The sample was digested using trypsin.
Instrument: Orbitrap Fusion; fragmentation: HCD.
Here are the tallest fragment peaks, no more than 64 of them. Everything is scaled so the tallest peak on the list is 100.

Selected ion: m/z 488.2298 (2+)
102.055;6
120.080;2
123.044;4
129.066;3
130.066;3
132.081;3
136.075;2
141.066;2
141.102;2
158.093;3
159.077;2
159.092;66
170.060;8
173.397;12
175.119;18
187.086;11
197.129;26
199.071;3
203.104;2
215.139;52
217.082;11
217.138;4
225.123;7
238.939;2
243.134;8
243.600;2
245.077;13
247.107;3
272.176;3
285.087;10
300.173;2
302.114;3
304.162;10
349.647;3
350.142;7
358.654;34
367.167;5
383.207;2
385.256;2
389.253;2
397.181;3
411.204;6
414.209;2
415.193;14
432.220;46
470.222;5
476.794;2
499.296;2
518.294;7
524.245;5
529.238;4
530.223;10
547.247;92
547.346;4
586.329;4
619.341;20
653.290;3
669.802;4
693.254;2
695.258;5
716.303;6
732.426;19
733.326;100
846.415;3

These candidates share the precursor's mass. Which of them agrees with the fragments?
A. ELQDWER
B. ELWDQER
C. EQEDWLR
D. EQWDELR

B.

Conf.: firm
Assignments: 175.119 y1 +R; 304.162 y2 +E; 432.220 y3 +Q; 547.247 y4 +D; 733.326 y5 +W; 367.167 y5^2; 846.415 y6 +L; 243.134 b2 +EL; 158.093 y1-17; 414.209 y3-18; 415.193 y3-17; 529.238 y4-18; 530.223 y4-17; 716.303 y5-17; 358.654 y5-17^2; 225.123 b2-18; 411.204 b3-18; 102.055 a1; 215.139 a2; 272.176 LW-28 internal; 300.173 LW internal; 302.114 WD internal; 159.092 imm. W